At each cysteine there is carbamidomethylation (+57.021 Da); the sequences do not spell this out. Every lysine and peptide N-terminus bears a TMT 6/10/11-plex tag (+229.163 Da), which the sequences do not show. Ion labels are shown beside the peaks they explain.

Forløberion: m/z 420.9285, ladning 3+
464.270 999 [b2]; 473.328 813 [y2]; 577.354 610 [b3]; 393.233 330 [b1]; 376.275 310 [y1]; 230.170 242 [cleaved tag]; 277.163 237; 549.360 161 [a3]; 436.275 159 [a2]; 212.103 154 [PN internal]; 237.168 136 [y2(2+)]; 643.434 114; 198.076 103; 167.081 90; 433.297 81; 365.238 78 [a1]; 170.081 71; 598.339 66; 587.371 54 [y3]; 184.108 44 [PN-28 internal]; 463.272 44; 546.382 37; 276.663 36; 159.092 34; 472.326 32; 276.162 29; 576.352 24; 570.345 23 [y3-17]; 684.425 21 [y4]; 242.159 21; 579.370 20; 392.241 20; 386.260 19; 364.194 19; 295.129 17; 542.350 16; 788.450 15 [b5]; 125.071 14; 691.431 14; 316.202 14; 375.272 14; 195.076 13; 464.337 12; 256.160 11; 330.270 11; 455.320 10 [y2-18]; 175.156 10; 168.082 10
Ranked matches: {"YAIPNPK": "99%"}
PTMs: only the fixed ones; Chemical formula: C54[13C]8H99N11[15N]2O14; Precursor mass error: -0.5 ppm; Matched intensity: 77%; Backbone bonds with an ion: 6 of 6; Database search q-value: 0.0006; From protein: Mitochondrial phosphate carrier protein 3, mitochondrial (MPT3, Q9FMU6); Observed mass: 1259.764 Da; Order taken from the database: none

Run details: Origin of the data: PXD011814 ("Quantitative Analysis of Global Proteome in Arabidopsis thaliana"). The sample was obtained from Arabidopsis thaliana. Sample conditions: material: seedling. The digestion used trypsin. Setup: Q Exactive, HCD.